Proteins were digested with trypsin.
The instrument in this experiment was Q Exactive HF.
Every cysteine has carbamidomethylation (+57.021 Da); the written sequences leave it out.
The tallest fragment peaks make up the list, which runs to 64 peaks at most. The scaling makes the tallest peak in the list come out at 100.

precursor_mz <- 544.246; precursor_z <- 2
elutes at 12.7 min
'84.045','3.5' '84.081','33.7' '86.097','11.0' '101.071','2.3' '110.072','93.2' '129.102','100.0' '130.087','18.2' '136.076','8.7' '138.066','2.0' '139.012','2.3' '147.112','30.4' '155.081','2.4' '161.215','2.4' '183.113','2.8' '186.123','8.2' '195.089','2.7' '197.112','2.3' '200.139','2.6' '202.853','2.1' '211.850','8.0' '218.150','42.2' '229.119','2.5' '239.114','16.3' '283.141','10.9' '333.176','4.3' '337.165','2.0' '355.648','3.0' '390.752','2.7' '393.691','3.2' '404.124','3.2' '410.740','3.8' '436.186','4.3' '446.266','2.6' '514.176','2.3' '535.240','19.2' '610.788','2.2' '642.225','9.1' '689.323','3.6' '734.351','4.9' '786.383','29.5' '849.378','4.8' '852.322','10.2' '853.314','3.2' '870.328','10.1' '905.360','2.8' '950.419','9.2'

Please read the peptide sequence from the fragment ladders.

Precursor record: m/z 544.246 | charge 2+ | neutral mass 1086.477 Da.

y ladder, read from the C-terminal end, beginning with water plus a proton (19.018):
y1 147.112: +128.094 = K
y2 218.150: +71.038 = A
y3 333.176: +115.026 = D
y4 446.266: +113.090 = L/I
y6 734.351: +288.085 = a gap that may be C(+57.02) + Q (this step gives no order)
y7 849.378: +115.027 = D
y8 950.419: +101.041 = T
The gap from the last y ion to the whole peptide (MH+) is 137.07, which corresponds to H

b ladder, read from the N-terminal end, beginning with a proton (1.007):
b2 239.114: +238.107 = a gap that may be H + T (this step gives no order)
b4 514.176: +275.062 = a gap that may be C(+57.02) + D (this step gives no order)
b5 642.225: +128.049 = Q
b7 870.328: +228.103 = a gap that may be D + L/I, or E + V, or M + P, or N + N (this step gives no order)
Last b ion to whole peptide (MH+, less water): 199.15 = a gap that may be A + K (this step gives no order)

Between the cleavages of b 514.176 and y 734.351, by the precursor mass: 160.04 = C(+57.02)

The matched sequence, HTDCQLDAK, has a theoretical mass of 1086.476 Da. The masses do not tell L from I, so that choice is not read from the ladders.

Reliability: 0.99
Marked peaks: y1 (147.112); y2 (218.150); y3 (333.176); y4 (446.266); y6 (734.351); y7 (849.378); y8 (950.419); b2 (239.114); b4 (514.176); b5 (642.225); b7 (870.328); y1-H2O (129.102); y1-NH3 (130.087); y2-H2O (200.139); b7-H2O (852.322); b7-NH3 (853.314); p-H2O++ (535.240); int LD (229.119); int DCQ (404.124); immonium Q-NH3 (84.045); immonium K-NH3 (84.081); immonium L/I (86.097); immonium Q (101.071); immonium H (110.072)